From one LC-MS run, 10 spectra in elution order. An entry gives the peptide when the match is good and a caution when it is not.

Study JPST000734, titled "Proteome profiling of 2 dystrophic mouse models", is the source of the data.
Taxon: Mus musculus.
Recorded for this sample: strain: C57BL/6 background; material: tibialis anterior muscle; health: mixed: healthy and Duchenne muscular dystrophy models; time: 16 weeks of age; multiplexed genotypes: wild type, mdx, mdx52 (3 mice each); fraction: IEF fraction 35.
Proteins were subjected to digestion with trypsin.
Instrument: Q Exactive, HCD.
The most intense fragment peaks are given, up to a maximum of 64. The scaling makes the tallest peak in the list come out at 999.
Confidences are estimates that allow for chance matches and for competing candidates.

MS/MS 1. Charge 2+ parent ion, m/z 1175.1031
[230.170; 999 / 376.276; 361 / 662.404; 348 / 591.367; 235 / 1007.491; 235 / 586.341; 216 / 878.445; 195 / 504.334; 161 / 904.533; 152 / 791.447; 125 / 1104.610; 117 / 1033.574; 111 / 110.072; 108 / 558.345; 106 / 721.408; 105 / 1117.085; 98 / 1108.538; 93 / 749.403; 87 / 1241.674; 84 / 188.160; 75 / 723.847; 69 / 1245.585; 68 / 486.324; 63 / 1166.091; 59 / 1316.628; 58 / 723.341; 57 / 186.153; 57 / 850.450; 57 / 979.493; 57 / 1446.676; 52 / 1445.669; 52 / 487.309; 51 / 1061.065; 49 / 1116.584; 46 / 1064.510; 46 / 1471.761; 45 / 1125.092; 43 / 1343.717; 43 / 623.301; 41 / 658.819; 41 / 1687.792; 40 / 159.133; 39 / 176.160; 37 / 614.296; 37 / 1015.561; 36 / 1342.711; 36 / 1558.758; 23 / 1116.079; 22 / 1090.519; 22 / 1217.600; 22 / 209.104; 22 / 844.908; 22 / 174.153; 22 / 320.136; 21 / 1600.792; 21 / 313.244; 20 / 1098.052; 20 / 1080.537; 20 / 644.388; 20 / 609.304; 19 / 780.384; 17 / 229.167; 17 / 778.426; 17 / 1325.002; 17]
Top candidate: (tmt)-QK(succ)YEETHAELEASQK(tmt) (90%)
Mods: a TMT 6/10/11-plex tag on the N-terminus, succinylation on K2 and a TMT 6/10/11-plex tag on K15
Formula: C96[13C]8H163N23[15N]2O36
Cleavages seen: 13 of 14
What each peak is: imm. H = 110.07, internal-HA = 209.10, tag ion = 230.17, y(1) = 376.28, y(2)-H2O = 486.32, y(2)-NH3 = 487.31, y(2) = 504.33, a(2) = 558.35, b(2) = 586.34, y(3) = 591.37, b(7)-H2O^2 = 614.30, b(7)^2 = 623.30, y(4)-H2O = 644.39, b(8)^2 = 658.82, y(4) = 662.40, a(3) = 721.41, b(9)^2 = 723.34, b(9)^2+i = 723.85, b(3) = 749.40, y(5) = 791.45, a(4) = 850.45, b(4) = 878.45, y(6) = 904.53, a(5) = 979.49, b(5) = 1007.49, y(7)-H2O = 1015.56, y(7) = 1033.57, a(6) = 1080.54, b(6)-H2O = 1090.52, y(8) = 1104.61, b(6) = 1108.54, parent-H2O^2 = 1166.09, a(7) = 1217.60, y(9) = 1241.67, b(7) = 1245.59, b(8) = 1316.63, y(10) = 1342.71, y(10)+i = 1343.72, b(9) = 1445.67, b(9)+i = 1446.68, y(11) = 1471.76, b(10) = 1558.76, y(12) = 1600.79, b(11) = 1687.79

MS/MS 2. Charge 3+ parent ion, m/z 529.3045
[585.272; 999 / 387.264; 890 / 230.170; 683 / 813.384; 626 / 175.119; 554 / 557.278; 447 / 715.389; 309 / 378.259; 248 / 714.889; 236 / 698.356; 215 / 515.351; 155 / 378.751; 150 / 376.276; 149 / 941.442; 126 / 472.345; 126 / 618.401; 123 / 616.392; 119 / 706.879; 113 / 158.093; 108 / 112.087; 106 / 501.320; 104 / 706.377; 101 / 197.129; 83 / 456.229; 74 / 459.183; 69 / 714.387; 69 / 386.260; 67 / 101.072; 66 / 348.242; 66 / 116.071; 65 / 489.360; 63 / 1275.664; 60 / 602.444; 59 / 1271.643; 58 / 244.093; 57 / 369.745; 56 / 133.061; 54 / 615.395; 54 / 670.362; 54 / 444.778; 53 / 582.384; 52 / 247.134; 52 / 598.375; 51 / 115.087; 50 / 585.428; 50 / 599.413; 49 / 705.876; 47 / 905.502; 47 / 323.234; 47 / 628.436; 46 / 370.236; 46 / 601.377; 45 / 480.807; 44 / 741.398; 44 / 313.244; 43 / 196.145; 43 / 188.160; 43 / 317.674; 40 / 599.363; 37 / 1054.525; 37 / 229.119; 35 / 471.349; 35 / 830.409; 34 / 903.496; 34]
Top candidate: (tmt)-D(-h2o)EEIDQLK(tmt)R (75%); or (tmt)-DE(-h2o)EIDQLK(tmt)R (10%)
What each peak is, taking the likeliest candidate: imm. Q = 101.07, imm. R-NH3 = 112.09, y(1)-NH3 = 158.09, y(1) = 175.12, internal-ID = 229.12, tag ion = 230.17, internal-DQ = 244.09, y(3)^2 = 323.23, y(4)-NH3^2 = 378.75, y(4)^2 = 387.26, y(5)^2 = 444.78, b(2) = 456.23, internal-LK(tmt) = 471.35, y(6)^2 = 501.32, y(2)-NH3 = 515.35, a(3) = 557.28, b(3) = 585.27, y(3)-NH3 = 628.44, a(4) = 670.36, b(4) = 698.36, b(5) = 813.38, b(6) = 941.44, b(7) = 1054.53

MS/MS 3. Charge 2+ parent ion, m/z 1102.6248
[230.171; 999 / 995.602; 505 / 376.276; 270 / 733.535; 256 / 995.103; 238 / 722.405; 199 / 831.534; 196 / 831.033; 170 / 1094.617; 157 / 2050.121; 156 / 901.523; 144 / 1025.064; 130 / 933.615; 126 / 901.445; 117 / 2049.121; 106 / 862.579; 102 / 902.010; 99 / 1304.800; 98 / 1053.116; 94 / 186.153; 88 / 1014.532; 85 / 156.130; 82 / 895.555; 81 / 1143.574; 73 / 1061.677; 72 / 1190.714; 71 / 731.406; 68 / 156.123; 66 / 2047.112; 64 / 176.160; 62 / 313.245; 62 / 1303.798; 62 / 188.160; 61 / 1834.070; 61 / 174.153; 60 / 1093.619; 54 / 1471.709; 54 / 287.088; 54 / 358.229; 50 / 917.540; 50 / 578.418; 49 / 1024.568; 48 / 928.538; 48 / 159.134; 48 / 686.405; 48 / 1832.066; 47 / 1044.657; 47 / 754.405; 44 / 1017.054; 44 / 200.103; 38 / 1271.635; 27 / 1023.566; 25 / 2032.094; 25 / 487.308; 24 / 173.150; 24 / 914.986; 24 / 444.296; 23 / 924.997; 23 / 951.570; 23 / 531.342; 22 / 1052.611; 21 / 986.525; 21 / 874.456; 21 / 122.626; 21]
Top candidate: (tmt)-DAQEK(succ)LEQAEK(tmt)K(tmt) (85%); or none of these (15%)
Mods: a TMT 6/10/11-plex tag on the N-terminus, succinylation on K5, a TMT 6/10/11-plex tag on K11 and a TMT 6/10/11-plex tag on K12
Formula: C87[13C]12H165N20[15N]3O32
Cleavages seen: 7 of 11
Protein's organism: Mus musculus
What each peak is: tag ion = 230.17, y(1) = 376.28, internal-QAEK(tmt) = 686.41, y(2) = 733.54, y(3) = 862.58, b(5) = 901.45, b(11)^2 = 914.99, y(4) = 933.62, b(6) = 1014.53, y(5)-NH3 = 1044.66, y(5) = 1061.68, parent-H2O^2 = 1093.62, b(7) = 1143.57, y(6) = 1190.71, b(8) = 1271.64, y(7) = 1303.80, y(7)+i = 1304.80, b(10) = 1471.71

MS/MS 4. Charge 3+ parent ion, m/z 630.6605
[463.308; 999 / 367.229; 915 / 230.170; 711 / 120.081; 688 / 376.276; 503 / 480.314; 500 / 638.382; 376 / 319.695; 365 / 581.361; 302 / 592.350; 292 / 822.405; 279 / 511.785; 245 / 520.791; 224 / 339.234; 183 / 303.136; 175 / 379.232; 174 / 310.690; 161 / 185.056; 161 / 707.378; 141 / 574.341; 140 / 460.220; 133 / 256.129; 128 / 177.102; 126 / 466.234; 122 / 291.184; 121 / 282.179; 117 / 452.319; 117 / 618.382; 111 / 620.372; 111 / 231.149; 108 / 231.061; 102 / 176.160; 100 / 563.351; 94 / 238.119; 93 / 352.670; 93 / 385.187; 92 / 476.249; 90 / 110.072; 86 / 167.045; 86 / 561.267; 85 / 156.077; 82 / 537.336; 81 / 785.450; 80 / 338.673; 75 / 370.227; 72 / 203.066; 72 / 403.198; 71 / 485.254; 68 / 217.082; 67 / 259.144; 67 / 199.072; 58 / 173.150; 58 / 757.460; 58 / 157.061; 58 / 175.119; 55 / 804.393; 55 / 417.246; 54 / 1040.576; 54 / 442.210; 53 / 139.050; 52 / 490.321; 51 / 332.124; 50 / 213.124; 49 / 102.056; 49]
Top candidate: (tmt)-HITGFD(-h2o)SVDDESK(tmt) (75%); or (tmt)-HITGFDS(-h2o)VDDESK(tmt) (10%)
Protein's organism: Mus musculus
What each peak is, taking the likeliest candidate: imm. E = 102.06, imm. H = 110.07, imm. F = 120.08, internal-D(-h2o)S-CO = 157.06, internal-D(-h2o)S-H2O = 167.05, internal-D(-h2o)S = 185.06, internal-ES-H2O = 199.07, internal-DD-CO = 203.07, internal-ES = 217.08, tag ion = 230.17, internal-DD = 231.06, b(3)-H2O^2 = 282.18, b(3)^2 = 291.18, b(4)-H2O^2 = 310.69, b(4)^2 = 319.70, internal-FD(-h2o)S = 332.12, a(1) = 339.23, b(1) = 367.23, y(1) = 376.28, a(2) = 452.32, y(2) = 463.31, b(7)-H2O^2 = 476.25, b(2) = 480.31, b(7)^2 = 485.25, b(3)-H2O = 563.35, y(3)-H2O = 574.34, b(3) = 581.36, y(3) = 592.35, b(4)-H2O = 620.37, b(4) = 638.38, y(4) = 707.38, a(5) = 757.46, b(5) = 785.45, y(5)-H2O = 804.39, y(5) = 822.41

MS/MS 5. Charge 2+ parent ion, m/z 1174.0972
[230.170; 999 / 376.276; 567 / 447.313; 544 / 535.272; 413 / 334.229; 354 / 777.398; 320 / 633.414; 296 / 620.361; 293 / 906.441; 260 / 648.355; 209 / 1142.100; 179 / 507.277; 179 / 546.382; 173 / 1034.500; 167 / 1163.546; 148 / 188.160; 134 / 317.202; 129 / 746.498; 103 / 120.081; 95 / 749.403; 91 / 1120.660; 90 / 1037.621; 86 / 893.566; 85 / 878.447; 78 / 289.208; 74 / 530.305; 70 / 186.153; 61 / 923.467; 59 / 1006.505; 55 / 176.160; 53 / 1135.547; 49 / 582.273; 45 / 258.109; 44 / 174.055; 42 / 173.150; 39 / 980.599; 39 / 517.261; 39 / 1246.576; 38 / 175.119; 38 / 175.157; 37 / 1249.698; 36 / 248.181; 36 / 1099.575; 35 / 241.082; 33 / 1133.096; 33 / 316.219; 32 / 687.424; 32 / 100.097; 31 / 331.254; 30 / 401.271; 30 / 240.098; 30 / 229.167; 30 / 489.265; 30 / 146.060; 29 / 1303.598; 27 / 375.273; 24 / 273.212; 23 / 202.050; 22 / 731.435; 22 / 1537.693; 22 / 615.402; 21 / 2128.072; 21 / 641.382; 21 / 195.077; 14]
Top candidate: (tmt)-SW(diox)IEEQEM(ox)GSFLSVAK(tmt) (90%)
Mods: a TMT 6/10/11-plex tag on the N-terminus, dioxidation on W2, oxidation on M8 and a TMT 6/10/11-plex tag on K16
Formula: C98[13C]8H165N21[15N]2O34S
Cleavages seen: 15 of 15
Protein's organism: Mus musculus
What each peak is: imm. F = 120.08, tag ion = 230.17, internal-EQ-H2O = 240.10, internal-EQ = 258.11, a(1) = 289.21, b(1) = 317.20, y(1) = 376.28, y(2) = 447.31, a(2) = 507.28, b(2)-H2O = 517.26, b(2) = 535.27, y(3) = 546.38, y(4)-H2O = 615.40, a(3) = 620.36, y(4) = 633.41, b(3) = 648.36, y(5) = 746.50, a(4) = 749.40, b(4) = 777.40, a(5) = 878.45, y(6) = 893.57, b(5) = 906.44, y(7) = 980.60, a(6) = 1006.51, b(6) = 1034.50, y(8) = 1037.62, y(9)-CH4SO = 1120.66, a(7) = 1135.55, parent-CH4SO^2 = 1142.10, b(7) = 1163.55, b(8)-CH4SO = 1246.58, y(10)-CH4SO = 1249.70, b(9)-CH4SO = 1303.60, b(11)-CH4SO = 1537.69

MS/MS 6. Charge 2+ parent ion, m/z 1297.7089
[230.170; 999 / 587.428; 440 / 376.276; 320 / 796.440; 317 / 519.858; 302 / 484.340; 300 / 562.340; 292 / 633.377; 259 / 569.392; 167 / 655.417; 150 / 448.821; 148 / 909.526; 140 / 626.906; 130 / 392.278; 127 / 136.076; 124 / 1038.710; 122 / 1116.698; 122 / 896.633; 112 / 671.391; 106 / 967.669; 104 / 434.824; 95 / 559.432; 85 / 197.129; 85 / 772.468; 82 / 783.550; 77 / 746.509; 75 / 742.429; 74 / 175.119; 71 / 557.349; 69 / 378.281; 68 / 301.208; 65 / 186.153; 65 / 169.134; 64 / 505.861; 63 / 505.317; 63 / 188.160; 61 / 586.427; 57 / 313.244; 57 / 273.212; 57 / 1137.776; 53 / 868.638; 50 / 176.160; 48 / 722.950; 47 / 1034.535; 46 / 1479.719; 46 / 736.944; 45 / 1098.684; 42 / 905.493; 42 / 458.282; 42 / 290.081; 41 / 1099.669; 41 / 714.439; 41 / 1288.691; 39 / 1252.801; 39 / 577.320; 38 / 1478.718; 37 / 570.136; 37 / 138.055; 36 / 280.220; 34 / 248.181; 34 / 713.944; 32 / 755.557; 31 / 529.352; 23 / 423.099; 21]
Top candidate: (tmt)-VK(succ)NAYEESLDQLETLK(tmt)R (40%); or none of these (60%)
What each peak is: imm. Y = 136.08, y(1) = 175.12, tag ion = 230.17, a(2) = 529.35, b(2) = 557.35, b(3) = 671.39, a(4) = 714.44, b(4) = 742.43, y(4) = 746.51, b(5) = 905.49, b(6) = 1034.54, y(7)-H2O = 1098.68, y(7)-NH3 = 1099.67, y(7) = 1116.70, parent-H2O^2 = 1288.69, b(10) = 1478.72, b(10)+i = 1479.72

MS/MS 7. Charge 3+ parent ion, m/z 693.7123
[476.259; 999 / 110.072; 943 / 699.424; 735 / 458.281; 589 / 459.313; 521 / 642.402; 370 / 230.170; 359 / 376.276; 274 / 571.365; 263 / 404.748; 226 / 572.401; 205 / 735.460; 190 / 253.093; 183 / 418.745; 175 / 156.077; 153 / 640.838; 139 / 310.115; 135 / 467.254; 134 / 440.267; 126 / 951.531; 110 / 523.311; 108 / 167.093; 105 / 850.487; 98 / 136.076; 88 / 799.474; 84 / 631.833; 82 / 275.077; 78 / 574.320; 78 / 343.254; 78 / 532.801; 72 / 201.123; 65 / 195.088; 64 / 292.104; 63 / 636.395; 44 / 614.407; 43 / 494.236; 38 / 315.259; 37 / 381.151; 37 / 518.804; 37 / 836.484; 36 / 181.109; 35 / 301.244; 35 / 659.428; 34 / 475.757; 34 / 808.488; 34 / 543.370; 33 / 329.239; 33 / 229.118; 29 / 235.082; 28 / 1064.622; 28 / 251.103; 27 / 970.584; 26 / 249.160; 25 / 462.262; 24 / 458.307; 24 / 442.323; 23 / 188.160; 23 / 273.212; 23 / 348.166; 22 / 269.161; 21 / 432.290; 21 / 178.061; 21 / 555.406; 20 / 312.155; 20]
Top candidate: (tmt)-LDLAGHDLTDYLM(ox)K(tmt) (75%); or none of these (25%)
What each peak is: imm. H = 110.07, imm. Y = 136.08, internal-GH-CO = 167.09, internal-GH = 195.09, internal-DL-CO = 201.12, internal-DL = 229.12, tag ion = 230.17, internal-HD = 253.09, internal-GHD = 310.12, a(1) = 315.26, b(1) = 343.25, y(1) = 376.28, internal-AGHD = 381.15, b(6)^2 = 418.75, b(2)-H2O = 440.27, b(2) = 458.28, y(2)-CH4SO = 459.31, b(7)-H2O^2 = 467.25, b(7)^2 = 476.26, y(2) = 523.31, b(8)^2 = 532.80, a(3) = 543.37, b(3) = 571.37, b(9)-H2O^2 = 574.32, a(4) = 614.41, b(10)-H2O^2 = 631.83, y(3) = 636.40, b(10)^2 = 640.84, b(4) = 642.40, b(5) = 699.42, y(4)-CH4SO = 735.46, a(6) = 808.49, b(6) = 836.48, y(5)-CH4SO = 850.49, y(6)-CH4SO = 951.53, y(7)-CH4SO = 1064.62

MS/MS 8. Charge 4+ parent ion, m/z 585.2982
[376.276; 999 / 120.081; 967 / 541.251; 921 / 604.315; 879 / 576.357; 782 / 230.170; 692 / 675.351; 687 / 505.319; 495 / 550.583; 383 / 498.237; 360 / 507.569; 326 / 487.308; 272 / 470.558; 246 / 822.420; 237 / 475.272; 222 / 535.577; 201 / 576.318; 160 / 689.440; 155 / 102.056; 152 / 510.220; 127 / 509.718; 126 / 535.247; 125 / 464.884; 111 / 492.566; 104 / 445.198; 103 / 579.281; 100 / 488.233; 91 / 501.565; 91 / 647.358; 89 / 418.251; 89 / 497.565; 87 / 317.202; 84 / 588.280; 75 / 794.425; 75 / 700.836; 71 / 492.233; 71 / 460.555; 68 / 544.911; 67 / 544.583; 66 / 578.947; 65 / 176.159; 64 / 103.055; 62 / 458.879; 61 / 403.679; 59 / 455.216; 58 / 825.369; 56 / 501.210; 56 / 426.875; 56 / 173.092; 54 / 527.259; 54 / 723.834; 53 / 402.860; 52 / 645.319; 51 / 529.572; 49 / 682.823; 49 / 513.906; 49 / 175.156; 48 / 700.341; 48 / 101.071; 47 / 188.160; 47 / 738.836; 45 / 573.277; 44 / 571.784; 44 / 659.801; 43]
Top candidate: (tmt)-STGEAFVQFASQEIAEK(tmt) + a calcium ion in place of two protons (+37.947 Da) (site open) (90%)
What each peak is: imm. Q = 101.07, imm. E = 102.06, imm. F = 120.08, tag ion = 230.17, b(1) = 317.20, y(1) = 376.28, b(2) = 418.25, b(3) = 475.27, y(2)-H2O = 487.31, y(2) = 505.32, y(7)-H2O^2 = 527.26, y(8)^2 = 571.78, a(4) = 576.32, y(3) = 576.36, b(4) = 604.32, y(9)^2 = 645.32, a(5) = 647.36, b(5) = 675.35, y(4) = 689.44, y(10)-H2O^2 = 700.34, y(10)-NH3^2 = 700.84, a(6) = 794.43, b(6) = 822.42

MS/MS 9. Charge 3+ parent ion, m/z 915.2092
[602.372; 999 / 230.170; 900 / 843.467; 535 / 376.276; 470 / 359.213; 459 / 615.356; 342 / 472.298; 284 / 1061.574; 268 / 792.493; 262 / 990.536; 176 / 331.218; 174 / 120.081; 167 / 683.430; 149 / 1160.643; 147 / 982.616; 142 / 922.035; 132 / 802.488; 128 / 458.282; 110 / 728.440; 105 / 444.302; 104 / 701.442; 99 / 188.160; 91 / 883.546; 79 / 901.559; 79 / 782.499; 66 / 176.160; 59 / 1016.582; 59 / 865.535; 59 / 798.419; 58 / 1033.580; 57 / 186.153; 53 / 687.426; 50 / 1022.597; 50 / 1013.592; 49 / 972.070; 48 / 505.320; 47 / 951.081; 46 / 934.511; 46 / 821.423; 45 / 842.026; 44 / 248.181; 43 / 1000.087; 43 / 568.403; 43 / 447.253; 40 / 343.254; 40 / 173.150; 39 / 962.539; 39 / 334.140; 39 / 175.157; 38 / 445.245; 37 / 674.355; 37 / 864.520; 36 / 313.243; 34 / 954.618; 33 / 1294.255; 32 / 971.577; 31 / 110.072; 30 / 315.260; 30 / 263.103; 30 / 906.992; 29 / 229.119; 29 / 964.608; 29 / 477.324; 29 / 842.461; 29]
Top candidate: (tmt)-EIE(me)LDFAVPLK(tmt)DVTVPEK(tmt) (90%)
Mods: a TMT 6/10/11-plex tag on the N-terminus, methylation on E3, a TMT 6/10/11-plex tag on K11 and a TMT 6/10/11-plex tag on K18
Formula: C119[13C]12H214N23[15N]3O36
Cleavages seen: 16 of 17
Protein's organism: Mus musculus
What each peak is: imm. F = 120.08, internal-LD = 229.12, tag ion = 230.17, internal-DF = 263.10, a(1) = 331.22, internal-DFA = 334.14, b(1) = 359.21, y(1) = 376.28, a(2) = 444.30, b(2) = 472.30, y(2) = 505.32, internal-PLK(tmt) = 568.40, y(3) = 602.37, b(3) = 615.36, y(4)-H2O = 683.43, y(8)^2 = 687.43, y(4) = 701.44, b(4) = 728.44, internal-PLK(tmt)DV = 782.50, y(10)^2 = 792.49, y(5) = 802.49, y(11)^2 = 842.03, b(5) = 843.47, b(11)^2 = 864.52, y(6)-H2O = 883.55, y(6) = 901.56, b(12)^2 = 922.04, y(13)^2 = 951.08, a(6) = 962.54, b(13)^2 = 971.58, b(13)^2+i = 972.07, b(6) = 990.54, y(14)-NH3^2 = 1000.09, y(7) = 1016.58, a(7) = 1033.58, b(7) = 1061.57, b(8) = 1160.64

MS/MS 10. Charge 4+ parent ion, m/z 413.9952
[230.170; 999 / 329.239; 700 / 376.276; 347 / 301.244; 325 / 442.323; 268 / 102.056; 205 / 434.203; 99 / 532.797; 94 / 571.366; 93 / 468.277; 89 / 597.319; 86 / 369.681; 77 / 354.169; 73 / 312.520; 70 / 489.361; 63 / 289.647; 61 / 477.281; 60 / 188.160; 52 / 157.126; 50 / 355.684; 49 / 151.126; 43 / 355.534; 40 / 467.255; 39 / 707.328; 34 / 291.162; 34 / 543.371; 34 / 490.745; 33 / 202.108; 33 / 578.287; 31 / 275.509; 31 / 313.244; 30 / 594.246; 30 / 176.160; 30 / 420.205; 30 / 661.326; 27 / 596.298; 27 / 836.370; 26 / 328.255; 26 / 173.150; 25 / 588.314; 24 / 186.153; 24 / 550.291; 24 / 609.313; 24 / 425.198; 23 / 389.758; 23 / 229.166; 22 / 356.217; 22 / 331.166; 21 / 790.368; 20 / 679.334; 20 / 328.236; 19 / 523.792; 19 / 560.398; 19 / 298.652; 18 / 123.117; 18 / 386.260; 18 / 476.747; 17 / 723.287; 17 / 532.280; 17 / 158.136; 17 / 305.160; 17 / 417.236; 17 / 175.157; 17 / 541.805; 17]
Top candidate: unknown